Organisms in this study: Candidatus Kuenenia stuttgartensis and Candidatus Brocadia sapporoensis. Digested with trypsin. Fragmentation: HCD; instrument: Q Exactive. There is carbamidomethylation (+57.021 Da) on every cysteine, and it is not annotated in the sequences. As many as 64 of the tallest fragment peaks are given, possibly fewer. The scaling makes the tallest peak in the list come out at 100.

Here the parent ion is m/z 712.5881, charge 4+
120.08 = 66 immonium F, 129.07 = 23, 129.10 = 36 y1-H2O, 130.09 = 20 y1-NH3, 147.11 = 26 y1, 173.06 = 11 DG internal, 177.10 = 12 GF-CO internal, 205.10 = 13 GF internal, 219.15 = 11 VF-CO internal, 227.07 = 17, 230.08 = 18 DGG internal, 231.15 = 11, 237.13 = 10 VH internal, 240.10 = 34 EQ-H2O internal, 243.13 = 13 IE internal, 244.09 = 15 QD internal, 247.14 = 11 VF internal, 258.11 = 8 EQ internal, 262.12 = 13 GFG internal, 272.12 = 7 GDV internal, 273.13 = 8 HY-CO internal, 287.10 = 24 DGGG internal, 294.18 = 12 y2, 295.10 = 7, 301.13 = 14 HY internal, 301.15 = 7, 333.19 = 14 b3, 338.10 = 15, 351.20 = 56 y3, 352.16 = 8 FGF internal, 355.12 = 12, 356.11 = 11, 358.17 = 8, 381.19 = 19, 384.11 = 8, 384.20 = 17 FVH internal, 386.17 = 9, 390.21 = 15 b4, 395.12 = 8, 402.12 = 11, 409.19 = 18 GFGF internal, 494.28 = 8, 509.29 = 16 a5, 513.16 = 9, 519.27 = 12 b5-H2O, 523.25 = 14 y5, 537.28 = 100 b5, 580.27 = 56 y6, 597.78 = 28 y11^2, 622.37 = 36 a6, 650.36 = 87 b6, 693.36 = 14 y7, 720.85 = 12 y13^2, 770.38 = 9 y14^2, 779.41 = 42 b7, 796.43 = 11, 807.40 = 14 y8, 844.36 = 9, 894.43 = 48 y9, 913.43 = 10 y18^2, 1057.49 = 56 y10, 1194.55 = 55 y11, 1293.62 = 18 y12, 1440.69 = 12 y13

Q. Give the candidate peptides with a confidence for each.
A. KGFGFIEQDGGGDVFVHYSNIGGDGFK
Certainty: confident, 99%

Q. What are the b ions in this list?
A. b3, b4, b5, b6 and b7.

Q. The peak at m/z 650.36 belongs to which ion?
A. The m/z 650.36 peak is b6, meaning the first 6 residues (KGFGFI), charge 1+.